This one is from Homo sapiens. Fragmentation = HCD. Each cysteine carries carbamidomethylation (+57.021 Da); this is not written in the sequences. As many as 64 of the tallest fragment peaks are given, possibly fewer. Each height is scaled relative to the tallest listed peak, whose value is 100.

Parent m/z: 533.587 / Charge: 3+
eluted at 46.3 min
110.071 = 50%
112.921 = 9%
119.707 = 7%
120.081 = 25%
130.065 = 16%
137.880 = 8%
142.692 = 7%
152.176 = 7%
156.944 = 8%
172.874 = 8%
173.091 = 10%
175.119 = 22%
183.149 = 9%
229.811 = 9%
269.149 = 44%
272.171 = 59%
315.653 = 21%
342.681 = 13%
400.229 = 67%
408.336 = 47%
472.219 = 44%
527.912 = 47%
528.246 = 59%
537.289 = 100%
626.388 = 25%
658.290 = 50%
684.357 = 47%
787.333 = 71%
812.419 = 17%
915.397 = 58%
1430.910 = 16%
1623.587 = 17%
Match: AERDWEQFHQPR (99%)
Mods: none | Elemental formula: C70H99N23O21 | Monoisotopic mass: 1597.7386 Da | Matched intensity: 78% | Bond coverage: 8 of 11 | Measured neutral mass: 1597.739 Da
Interpreted peaks: 537.289 y4 | 787.333 b6 | 400.229 y3 | 528.246 p-NH3+++ isotope | 272.171 y2 | 915.397 b7 | 658.290 b5 | 110.071 Imm-H | 684.357 y5 | 527.912 p-NH3+++ | 472.219 b4 | 269.149 y4++ | 120.081 Imm-F | 175.119 y1 | 812.419 y6 | 342.681 y5++ | 173.091 a2